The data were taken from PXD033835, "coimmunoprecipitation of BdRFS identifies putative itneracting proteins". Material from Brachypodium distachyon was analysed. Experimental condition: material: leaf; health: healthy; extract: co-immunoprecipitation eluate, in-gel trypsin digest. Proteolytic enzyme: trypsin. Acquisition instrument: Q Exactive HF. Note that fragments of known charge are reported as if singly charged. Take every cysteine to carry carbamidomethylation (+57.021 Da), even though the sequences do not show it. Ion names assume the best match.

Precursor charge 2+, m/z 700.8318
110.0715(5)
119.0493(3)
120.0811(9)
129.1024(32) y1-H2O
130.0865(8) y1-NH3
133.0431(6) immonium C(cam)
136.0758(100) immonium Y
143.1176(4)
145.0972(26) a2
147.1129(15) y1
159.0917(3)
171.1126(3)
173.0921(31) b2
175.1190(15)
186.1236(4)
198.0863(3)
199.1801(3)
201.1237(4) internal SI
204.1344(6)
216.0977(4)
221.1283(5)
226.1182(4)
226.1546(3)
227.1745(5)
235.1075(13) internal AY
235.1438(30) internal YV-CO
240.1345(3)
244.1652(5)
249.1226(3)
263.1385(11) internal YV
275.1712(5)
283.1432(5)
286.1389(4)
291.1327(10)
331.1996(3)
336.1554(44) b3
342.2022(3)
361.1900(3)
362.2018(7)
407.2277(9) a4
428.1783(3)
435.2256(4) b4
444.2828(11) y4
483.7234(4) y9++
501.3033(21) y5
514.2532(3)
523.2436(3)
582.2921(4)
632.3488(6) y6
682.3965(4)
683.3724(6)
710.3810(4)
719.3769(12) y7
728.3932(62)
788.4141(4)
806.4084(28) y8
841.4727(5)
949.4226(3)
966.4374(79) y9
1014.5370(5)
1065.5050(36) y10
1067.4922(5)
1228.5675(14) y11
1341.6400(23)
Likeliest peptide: TAYVCSSMGPSIK 99%
Mods: only the fixed ones | Error: +1.1 ppm | Matched intensity: 67% | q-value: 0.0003 | Source protein: Ribosomal protein (LOC100842737, I1HJY8) | Location: 323-335 | Precursor neutral mass: 1399.649 Da | Order not shown by the fragments: T1-A2, P10-I12